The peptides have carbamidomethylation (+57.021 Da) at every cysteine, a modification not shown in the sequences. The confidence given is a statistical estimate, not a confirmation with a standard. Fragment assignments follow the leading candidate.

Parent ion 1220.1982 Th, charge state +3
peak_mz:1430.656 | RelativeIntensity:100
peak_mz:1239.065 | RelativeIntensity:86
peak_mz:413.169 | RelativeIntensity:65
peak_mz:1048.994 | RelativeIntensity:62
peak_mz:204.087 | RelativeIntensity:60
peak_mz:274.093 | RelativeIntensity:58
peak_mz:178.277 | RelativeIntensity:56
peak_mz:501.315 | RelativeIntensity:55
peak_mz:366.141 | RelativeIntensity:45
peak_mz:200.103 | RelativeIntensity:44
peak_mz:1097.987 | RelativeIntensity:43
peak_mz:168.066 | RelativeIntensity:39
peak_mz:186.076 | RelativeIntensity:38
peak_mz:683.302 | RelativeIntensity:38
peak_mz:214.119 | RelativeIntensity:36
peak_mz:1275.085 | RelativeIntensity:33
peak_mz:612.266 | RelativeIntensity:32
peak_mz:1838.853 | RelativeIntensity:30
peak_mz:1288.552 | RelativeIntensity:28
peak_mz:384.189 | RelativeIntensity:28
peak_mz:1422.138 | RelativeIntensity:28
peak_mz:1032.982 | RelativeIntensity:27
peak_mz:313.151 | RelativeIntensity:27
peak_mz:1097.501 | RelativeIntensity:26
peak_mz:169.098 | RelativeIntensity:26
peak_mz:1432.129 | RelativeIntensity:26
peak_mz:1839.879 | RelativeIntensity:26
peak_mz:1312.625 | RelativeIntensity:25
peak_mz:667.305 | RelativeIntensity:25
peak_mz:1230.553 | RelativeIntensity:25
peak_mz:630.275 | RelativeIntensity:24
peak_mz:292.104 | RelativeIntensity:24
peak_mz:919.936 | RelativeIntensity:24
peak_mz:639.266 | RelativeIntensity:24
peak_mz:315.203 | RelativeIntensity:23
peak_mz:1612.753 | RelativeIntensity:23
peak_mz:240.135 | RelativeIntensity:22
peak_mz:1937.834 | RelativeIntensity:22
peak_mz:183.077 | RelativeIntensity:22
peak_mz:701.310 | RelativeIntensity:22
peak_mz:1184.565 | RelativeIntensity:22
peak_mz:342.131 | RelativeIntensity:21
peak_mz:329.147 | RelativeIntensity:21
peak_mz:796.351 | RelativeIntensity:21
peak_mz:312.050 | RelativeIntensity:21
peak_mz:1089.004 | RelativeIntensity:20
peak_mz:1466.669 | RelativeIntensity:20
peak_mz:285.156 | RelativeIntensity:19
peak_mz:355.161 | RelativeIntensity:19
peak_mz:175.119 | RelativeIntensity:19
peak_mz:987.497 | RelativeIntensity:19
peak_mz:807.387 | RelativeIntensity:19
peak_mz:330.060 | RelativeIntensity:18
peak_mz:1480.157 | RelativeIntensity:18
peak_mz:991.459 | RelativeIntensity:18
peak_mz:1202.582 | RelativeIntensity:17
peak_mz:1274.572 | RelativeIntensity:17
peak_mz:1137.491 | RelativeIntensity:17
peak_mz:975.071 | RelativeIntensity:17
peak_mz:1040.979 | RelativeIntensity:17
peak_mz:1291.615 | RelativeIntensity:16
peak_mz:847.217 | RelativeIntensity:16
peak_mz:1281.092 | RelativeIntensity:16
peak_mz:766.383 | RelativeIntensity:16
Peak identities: none made
Sequence: no confident match
Neutral mass: 3657.573 Da

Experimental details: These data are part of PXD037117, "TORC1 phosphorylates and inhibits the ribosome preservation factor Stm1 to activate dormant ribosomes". The study covers Saccharomyces cerevisiae and Homo sapiens. The sample: extract: phosphopeptides (Fe(III)-IMAC enrichment). Tandem mass spectra were obtained on Orbitrap Fusion Lumos.